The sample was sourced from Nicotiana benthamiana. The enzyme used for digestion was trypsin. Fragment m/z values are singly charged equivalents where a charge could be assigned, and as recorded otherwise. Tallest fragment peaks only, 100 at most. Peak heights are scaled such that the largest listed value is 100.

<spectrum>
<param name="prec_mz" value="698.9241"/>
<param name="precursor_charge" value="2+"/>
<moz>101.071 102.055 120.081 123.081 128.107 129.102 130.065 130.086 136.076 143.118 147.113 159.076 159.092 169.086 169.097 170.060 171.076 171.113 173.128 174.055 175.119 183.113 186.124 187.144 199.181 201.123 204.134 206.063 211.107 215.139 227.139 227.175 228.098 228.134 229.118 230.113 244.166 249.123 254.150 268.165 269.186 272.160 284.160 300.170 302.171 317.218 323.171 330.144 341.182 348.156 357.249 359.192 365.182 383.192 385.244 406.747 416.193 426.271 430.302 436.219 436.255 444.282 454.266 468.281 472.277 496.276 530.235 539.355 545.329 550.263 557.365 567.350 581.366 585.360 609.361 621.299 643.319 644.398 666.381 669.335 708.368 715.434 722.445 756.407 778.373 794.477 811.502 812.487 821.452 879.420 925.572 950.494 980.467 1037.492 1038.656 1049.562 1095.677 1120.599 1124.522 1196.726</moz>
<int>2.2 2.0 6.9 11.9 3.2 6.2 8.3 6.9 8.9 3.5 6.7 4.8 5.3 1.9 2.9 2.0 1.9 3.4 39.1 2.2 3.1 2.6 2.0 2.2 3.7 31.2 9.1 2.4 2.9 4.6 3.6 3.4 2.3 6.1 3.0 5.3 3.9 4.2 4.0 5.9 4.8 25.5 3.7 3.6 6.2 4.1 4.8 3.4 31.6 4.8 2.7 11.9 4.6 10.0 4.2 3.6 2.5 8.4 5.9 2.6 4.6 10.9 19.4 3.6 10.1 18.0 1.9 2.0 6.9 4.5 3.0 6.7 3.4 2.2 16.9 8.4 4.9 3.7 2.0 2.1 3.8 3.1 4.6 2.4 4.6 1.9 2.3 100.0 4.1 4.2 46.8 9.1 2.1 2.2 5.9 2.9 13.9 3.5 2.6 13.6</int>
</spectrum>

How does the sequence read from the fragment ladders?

Precursor m/z 698.9241, charge 2+, neutral mass 1395.834 Da.

The y ions, taken from the C-terminus, build up from water plus a proton (19.018):
y1 147.113: +128.095 = K
y2 204.134: +57.021 = G
y3 317.218: +113.084 = L/I
y4 430.302: +113.084 = L/I
y5 545.329: +115.027 = D
y6 644.398: +99.069 = V
y7 715.434: +71.036 = A
y8 812.487: +97.053 = P
y9 925.572: +113.085 = L/I
y10 1038.656: +113.084 = L/I
y11 1095.677: +57.021 = G
y12 1196.726: +101.049 = T
Intact peptide (MH+) less the final y ion: 200.11 = maybe L/I + S, or T + V; order not shown

Reading the b ions from the N-terminus, with a proton (1.007) as the start:
b2 201.123: +200.116 = maybe L/I + S, or T + V; order not shown
b3 302.171: +101.048 = T
b4 359.192: +57.021 = G
b5 472.277: +113.085 = L/I
b6 585.360: +113.083 = L/I

What the steps support is <200.116>TGLLPAVDLLGK; they leave the rest open. Each L may be isoleucine.

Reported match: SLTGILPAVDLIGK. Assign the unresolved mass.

SL weighs 200.116, for the gap of 200.116.
Its calculated mass is 1395.834 Da, and the precursor gives 1395.834.

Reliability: confident
Annotated peaks: 129.102 = y1-H2O | 130.086 = y1-NH3 | 143.118 = int GI-CO | 147.113 = y1 | 159.076 = int TG | 169.097 = int PA | 171.113 = int GI | 173.128 = a2 | 183.113 = b2-H2O | 186.124 = y2-H2O | 187.144 = int LT-CO | 199.181 = int IL-CO | 201.123 = b2 | 204.134 = y2 | 215.139 = int LT | 227.175 = int IL | 229.118 = int DL | 254.150 = int LTG-H2O | 268.165 = int PAV | 272.160 = int LTG | 284.160 = b3-H2O | 302.171 = b3 | 317.218 = y3 | 341.182 = b4-H2O | 359.192 = b4 | 383.192 = int PAVD | 385.244 = int LTGI | 406.747 = y8(2+) | 430.302 = y4 | 444.282 = a5 | 454.266 = b5-H2O | 472.277 = b5 | 496.276 = int PAVDL | 545.329 = y5 | 557.365 = a6 | 567.350 = b6-H2O | 585.360 = b6 | 609.361 = int PAVDLI | 644.398 = y6 | 715.434 = y7 | 794.477 = y8-H2O | 812.487 = y8 | 925.572 = y9 | 1038.656 = y10 | 1095.677 = y11 | 1196.726 = y12